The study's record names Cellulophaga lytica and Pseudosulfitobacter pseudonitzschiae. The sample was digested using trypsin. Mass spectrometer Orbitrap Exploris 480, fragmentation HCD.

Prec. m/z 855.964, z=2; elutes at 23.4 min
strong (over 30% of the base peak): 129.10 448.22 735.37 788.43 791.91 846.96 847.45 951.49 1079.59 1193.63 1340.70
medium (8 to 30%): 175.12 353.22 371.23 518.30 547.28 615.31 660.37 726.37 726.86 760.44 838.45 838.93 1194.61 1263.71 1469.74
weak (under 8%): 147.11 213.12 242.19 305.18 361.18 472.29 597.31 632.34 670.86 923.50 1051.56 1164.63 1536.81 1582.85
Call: KLEFNKYQLVSGER
Confidence: almost certain
Molecular formula: C77H123N21O23
Monoisotopic mass: 1709.9101 Da
Backbone bonds with an ion: 12 of 13
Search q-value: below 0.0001
Source protein: ParB-like partition protein (Celly_0248, F0RH45)
Protein's organism: Cellulophaga lytica
Neutral mass: 1709.913 Da
Order taken from the database: G12-E13
Labelled peaks: 175.12: y(1), 242.19: b(2), 353.22: b(3)-18, 361.18: y(3), 371.23: b(3), 448.22: y(4), 518.30: b(4), 547.28: y(5), 615.31: b(5)-17, 632.34: b(5), 660.37: y(6), 670.86: y(11)^2+, 726.37: y(12)-18^2+, 726.86: y(12)-17^2+, 735.37: y(12)^2+, 760.44: b(6), 788.43: y(7), 791.91: y(13)^2+, 846.96: prec-18^2+, 847.45: prec-17^2+, 923.50: b(7), 951.49: y(8), 1051.56: b(8), 1079.59: y(9), 1164.63: b(9), 1193.63: y(10), 1263.71: b(10), 1340.70: y(11), 1469.74: y(12), 1536.81: b(13)